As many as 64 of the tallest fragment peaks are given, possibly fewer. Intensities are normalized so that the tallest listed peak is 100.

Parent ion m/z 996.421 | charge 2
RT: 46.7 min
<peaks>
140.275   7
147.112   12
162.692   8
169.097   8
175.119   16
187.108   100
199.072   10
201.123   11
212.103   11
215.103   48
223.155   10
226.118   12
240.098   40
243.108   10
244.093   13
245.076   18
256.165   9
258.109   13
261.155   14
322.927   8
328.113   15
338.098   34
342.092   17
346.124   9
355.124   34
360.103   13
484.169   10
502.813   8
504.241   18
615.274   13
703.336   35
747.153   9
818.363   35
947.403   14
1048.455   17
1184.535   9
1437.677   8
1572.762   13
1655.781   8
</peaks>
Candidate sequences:
* DVEQDEDLTEDAQNENK	very high, 99%
Modifications: none | Formula: C78H122N22O39 | Calculated mass: 1990.8240 Da | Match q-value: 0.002 | Protein's organism: Saccharomyces cerevisiae | Measured neutral mass: 1990.827 Da
Fragment matches: 147.112 y1 | 187.108 a2 | 215.103 b2 | 240.098 EQ-H2O internal | 243.108 QN internal | 244.093 QD internal | 245.076 DE internal | 258.109 EQ internal | 261.155 y2 | 328.113 TED-H2O internal | 342.092 DED-H2O internal | 346.124 TED internal | 360.103 DED internal | 504.241 y4 | 615.274 y5-NH3 | 703.336 y6 | 818.363 y7 | 947.403 y8 | 1048.455 y9

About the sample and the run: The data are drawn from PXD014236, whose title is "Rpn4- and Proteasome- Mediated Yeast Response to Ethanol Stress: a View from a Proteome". Organism: Saccharomyces cerevisiae. Protease for the digest: trypsin. The measurements were made on Q Exactive HF.